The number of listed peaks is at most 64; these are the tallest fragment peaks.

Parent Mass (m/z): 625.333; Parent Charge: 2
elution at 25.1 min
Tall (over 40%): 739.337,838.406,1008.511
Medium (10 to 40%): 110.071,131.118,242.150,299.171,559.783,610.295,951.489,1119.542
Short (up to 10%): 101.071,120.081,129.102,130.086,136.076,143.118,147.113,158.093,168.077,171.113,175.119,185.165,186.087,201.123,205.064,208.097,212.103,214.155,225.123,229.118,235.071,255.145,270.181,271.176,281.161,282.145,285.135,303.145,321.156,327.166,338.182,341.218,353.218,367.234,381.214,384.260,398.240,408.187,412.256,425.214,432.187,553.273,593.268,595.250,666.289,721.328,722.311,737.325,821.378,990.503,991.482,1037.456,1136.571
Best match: IQGLVEGQSYR
Match confidence: 99%
Mods: none | Protein match: Myomesin-3 (MYOM3, Q5VTT5) | Location: 434-444 | Order taken from the database: none
What each peak is:
1008.511: y9
838.406: y7
739.337: y6
299.171: b3
610.295: y5
242.150: b2
559.783: y10-H2O^2
1119.542: y10-NH3
951.489: y8
175.119: y1
186.087: int QG
225.123: b2-NH3
1136.571: y10
384.260: a4
136.076: imm Y
282.145: b3-NH3
721.328: y6-H2O
425.214: y3
408.187: y3-NH3
991.482: y9-NH3
101.071: imm Q
158.093: y1-NH3
270.181: int GLV
281.161: b3-H2O
214.155: a2
990.503: y9-H2O
143.118: int GL-CO
412.256: b4
338.182: y2
271.176: a3
593.268: y5-NH3
821.378: y7-NH3
722.311: y6-NH3
553.273: y4
171.113: int GL
398.240: int QGLV
321.156: y2-NH3
229.118: int VE
201.123: int VE-CO

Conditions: Sample origin: Homo sapiens. The sample: clinical group: histologically normal; time: adult; material: heart; extract: basic reversed-phase peptide fractionation; method: basic reversed-phase fractionation, LTQ Orbitrap Velos; fraction: 06. MS/MS fragmentation: HCD.